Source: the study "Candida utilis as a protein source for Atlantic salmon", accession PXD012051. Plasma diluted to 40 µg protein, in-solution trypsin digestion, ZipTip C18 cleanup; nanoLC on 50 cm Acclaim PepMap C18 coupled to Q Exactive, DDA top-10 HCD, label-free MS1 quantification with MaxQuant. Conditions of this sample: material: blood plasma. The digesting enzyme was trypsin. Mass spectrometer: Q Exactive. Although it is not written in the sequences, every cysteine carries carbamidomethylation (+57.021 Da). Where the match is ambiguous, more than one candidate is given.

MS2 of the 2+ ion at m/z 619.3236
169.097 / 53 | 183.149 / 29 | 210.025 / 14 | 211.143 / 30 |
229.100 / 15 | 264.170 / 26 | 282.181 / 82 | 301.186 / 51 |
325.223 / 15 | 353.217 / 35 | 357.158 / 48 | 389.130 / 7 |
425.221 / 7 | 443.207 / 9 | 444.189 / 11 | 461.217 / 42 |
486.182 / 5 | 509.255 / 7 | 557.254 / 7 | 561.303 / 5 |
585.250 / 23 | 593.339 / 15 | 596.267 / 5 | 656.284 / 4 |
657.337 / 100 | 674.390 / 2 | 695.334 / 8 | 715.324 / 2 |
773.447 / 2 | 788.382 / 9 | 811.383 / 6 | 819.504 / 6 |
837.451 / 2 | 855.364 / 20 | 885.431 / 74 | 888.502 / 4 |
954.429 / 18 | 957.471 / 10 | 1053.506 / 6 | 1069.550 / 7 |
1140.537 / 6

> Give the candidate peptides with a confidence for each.
APLAPMPVCPGK, secure, 99%

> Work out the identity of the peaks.
657.337 = y6, 282.181 = b3, 885.431 = y8, 169.097 = b2, 301.186 = y3, 357.158 = int(PVC), 461.217 = y4, 353.217 = b4, 211.143 = int(PL), 183.149 = int(PL-CO), 264.170 = b3-H2O, 585.250 = int(PMPVC), 325.223 = a4, 229.100 = int(PM), 444.189 = y4-NH3, 788.382 = y7, 443.207 = y4-H2O, 425.221 = int(PMPV), 1069.550 = y10